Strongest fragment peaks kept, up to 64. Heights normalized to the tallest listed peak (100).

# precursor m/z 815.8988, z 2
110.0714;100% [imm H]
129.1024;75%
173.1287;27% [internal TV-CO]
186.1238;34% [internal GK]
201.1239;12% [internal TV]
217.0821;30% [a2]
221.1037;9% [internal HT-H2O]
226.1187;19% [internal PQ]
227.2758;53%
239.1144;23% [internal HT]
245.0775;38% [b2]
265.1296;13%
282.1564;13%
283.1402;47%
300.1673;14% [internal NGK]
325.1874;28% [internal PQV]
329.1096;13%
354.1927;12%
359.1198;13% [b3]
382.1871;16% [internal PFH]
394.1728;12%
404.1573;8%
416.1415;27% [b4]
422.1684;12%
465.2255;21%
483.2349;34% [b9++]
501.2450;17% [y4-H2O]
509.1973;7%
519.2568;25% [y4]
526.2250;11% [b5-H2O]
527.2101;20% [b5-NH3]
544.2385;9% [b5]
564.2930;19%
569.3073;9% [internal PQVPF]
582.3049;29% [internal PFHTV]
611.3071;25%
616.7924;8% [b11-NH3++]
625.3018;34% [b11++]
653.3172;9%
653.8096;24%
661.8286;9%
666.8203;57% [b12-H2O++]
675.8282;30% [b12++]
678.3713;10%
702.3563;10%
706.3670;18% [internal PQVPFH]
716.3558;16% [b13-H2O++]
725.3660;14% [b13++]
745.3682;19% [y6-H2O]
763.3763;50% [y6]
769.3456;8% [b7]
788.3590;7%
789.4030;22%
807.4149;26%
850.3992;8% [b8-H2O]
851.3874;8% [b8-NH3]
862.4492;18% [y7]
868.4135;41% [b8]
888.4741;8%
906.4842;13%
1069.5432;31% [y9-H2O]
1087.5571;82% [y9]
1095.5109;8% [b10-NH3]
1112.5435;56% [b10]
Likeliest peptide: DENGKPQVPFHTVY - very strong
Modified residues: none
Monoisotopic mass: 1629.7787 Da
Matched intensity: 69%
Bonds covered: 11 of 13
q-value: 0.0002
Observed mass: 1629.783 Da
Specificity: one end was not made by the enzyme

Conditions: Digestion protease: trypsin. The fragments were produced by HCD.